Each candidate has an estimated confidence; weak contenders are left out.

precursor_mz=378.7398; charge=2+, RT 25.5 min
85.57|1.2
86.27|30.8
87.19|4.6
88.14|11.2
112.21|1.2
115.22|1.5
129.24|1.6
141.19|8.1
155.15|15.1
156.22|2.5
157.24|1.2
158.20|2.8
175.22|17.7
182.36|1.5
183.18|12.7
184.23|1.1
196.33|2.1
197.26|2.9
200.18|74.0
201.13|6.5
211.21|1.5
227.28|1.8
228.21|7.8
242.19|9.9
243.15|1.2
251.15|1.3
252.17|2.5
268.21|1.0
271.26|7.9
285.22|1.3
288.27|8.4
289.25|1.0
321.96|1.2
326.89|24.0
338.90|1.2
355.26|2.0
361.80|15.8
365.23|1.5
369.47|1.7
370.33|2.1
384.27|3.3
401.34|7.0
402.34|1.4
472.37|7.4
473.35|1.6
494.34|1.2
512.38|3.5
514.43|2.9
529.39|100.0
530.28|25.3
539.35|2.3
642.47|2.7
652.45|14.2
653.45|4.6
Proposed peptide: NIGALLR
Conf.: secure
Mods: none
Molecular formula: C33H61N11O9
Specificity: one end was not made by the enzyme
Marked peaks:
86.27  immonium L/I
158.20  y1-NH3
175.22  y1
200.18  a2
228.21  b2
271.26  y2-NH3
288.27  y2
384.27  y3-NH3
401.34  y3
402.34  y3 iso1
472.37  y4
473.35  y4 iso1
512.38  y5-NH3
529.39  y5
530.28  y5 iso1
642.47  y6

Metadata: A four-species synthetic wetland community (cellulolytic fermenter, sulfate reducer, hydrogenotrophic and acetoclastic methanogens) was grown on cellulose for 7 days, with or without daily sulfate addition, to study cross-feeding and the response to sulfate intrusion. Sample conditions: organism: Ruminiclostridium cellulolyticum + Desulfovibrio vulgaris + Methanospirillum hungatei + Methanosaeta concilii; strain: H10 + Hildenborough + JF-1 + GP6; material: cells (quad-culture cell pellet); medium: modified VM medium with 10 g/L cellulose. Enzyme: trypsin. Instrument: LTQ Orbitrap Elite; fragmentation: HCD. Fragment masses are of low resolution, good to about 0.5 m/z.